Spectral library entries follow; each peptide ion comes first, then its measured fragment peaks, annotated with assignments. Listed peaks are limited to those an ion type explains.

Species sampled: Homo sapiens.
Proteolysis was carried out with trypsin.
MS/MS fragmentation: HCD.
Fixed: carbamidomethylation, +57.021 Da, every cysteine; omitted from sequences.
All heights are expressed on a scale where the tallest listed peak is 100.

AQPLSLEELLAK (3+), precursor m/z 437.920
129.102 9 y1-H2O
130.086 7 y1-NH3
147.113 21 y1
172.108 4 a2
183.076 35 b2-NH3
183.149 36 internal PL-CO
200.103 71 b2
201.123 4 y2-NH3
211.144 20 internal PL
215.140 5 internal LE-CO
218.151 47 y2
243.134 4 internal LE
280.166 31 internal PLS-H2O
298.177 28 internal PLS
331.234 39 y3
372.178 5 internal LEE
408.246 7 y7(2+)
410.238 7 b4
444.318 31 y4
479.261 40 b5-H2O
497.272 43 b5
540.303 9 internal PLSLE
547.825 23 y10-H2O(2+)
555.347 7 y5-H2O
556.830 59 y10(2+)
573.362 82 y5
592.343 6 b6-H2O
610.358 8 b6
684.394 26 y6-H2O
702.401 100 y6
815.487 8 y7
868.435 6 b8
902.519 42 y8
1015.600 15 y9
Posterior probability: 0.99

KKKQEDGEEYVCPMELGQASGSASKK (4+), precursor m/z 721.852
201.107 14 internal PM-CO
216.135 11 internal SK
229.102 8 internal PM
261.092 8 internal ME
275.209 9 y2
293.116 8 internal EY
358.144 47 internal PME
362.241 11 y3
389.132 9 internal CPM
472.243 7 b8(2+)
518.179 9 internal CPME
536.769 11 b9(2+)
577.330 30 y6
618.302 58 b10(2+)
659.323 11 b11-NH3(2+)
664.366 64 y7
667.834 91 b11(2+)
695.854 53 y14(2+)
729.426 9 a6
735.406 81 y8
747.845 87 b12(2+)
757.424 8 b6
775.875 21 y15(2+)
796.369 10 b13(2+)
846.431 9 y9-NH3
861.893 22 b14(2+)
862.400 26 b14(2+) 13C
863.459 30 y9
903.463 9 y10-NH3
920.482 100 y10
926.418 43 b15(2+)
1016.538 9 y11-NH3
1033.579 41 y11
1162.614 29 y12
1235.603 10 b10
1293.641 14 y13
1334.667 27 b11
1390.699 27 y14
Posterior probability: 0.99

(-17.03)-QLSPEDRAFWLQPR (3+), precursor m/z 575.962
101.071 4 immonium Q
102.055 5 immonium E
120.081 43 immonium F
159.091 50 immonium W
175.118 14 y1
197.128 8 a2
199.106 5 internal PE-CO
225.123 8 b2
227.102 7 internal PE
255.146 5 y2-NH3
272.171 32 y2
312.154 7 b3
382.218 4 y3-H2O
400.230 37 y3
472.245 99 y11(3+)
501.257 7 y12(3+)
513.314 59 y4
537.302 7 y8(2+)
594.813 38 y9(2+)
659.335 49 y10(2+)
699.395 35 y5
707.862 100 y11(2+)
751.373 22 y12(2+)
846.460 6 y6
880.409 21 b8
1027.469 22 b9
1213.543 6 b10
Posterior probability: 0.99